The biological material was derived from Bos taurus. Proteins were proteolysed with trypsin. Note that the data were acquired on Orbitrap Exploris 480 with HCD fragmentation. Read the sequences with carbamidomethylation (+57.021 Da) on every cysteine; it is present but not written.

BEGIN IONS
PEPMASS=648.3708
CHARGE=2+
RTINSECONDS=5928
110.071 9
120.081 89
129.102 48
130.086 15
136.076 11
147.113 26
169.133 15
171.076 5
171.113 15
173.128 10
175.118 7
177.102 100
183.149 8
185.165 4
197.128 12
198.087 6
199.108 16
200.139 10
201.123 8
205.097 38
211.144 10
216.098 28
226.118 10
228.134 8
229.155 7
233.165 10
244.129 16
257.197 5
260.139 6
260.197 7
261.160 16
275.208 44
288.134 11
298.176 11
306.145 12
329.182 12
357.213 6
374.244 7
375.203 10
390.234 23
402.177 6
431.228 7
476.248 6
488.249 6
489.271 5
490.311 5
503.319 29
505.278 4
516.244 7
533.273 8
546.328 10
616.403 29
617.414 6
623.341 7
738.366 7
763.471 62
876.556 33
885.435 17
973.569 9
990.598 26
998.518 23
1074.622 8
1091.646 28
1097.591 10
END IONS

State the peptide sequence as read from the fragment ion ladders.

Precursor at m/z 648.3708 and 2+, hence neutral mass 1294.727 Da.

For the y series, read from the C-terminus and start from water plus a proton (19.018):
y1 147.113: +128.095 = K
y2 275.208: +128.095 = K
y3 390.234: +115.026 = D
y4 503.319: +113.085 = L/I
y5 616.403: +113.084 = L/I
y6 763.471: +147.068 = F
y7 876.556: +113.085 = L/I
y8 990.598: +114.042 = N
y9 1091.646: +101.048 = T
Final y -> MH+: 204.09 = tentatively F + G, order unknown

b ions read from the N-terminal end; the starting point is a proton (1.007):
b2 205.097: +204.090 = tentatively F + G, order unknown
b3 306.145: +101.048 = T
b5 533.273: +227.128 = tentatively A + R, or L/I + N, or Q + V, order unknown

That gives <gap 204.090>TNLFLLDKK; these steps do not settle the rest. Any L could be I.

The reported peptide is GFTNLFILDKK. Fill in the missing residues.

GF weighs 204.090, for the gap of 204.090.
Calculated mass 1294.729 Da; observed 1294.727 Da.

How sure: almost certain, 99%
Fragment ions:
* 120.081 = imm. F
* 129.102 = y1-H2O
* 130.086 = y1-NH3
* 147.113 = y1
* 177.102 = a2
* 198.087 = int(TN-H2O)
* 200.139 = int(NL-CO)
* 205.097 = b2
* 216.098 = int(TN)
* 228.134 = int(NL)
* 233.165 = int(LF-CO)
* 244.129 = int(DK)
* 257.197 = y2-H2O
* 261.160 = int(LF)
* 275.208 = y2
* 288.134 = b3-H2O
* 306.145 = b3
* 329.182 = int(TNL)
* 357.213 = int(LDK)
* 374.244 = int(LFI)
* 375.203 = int(NLF)
* 390.234 = y3
* 402.177 = b4-H2O
* 476.248 = int(FTNL)
* 489.271 = int(FILD)
* 503.319 = y4
* 505.278 = a5
* 516.244 = b5-NH3
* 533.273 = b5
* 546.328 = y9²⁺
* 616.403 = y5
* 763.471 = y6
* 876.556 = y7
* 973.569 = y8-NH3
* 990.598 = y8
* 1074.622 = y9-NH3
* 1091.646 = y9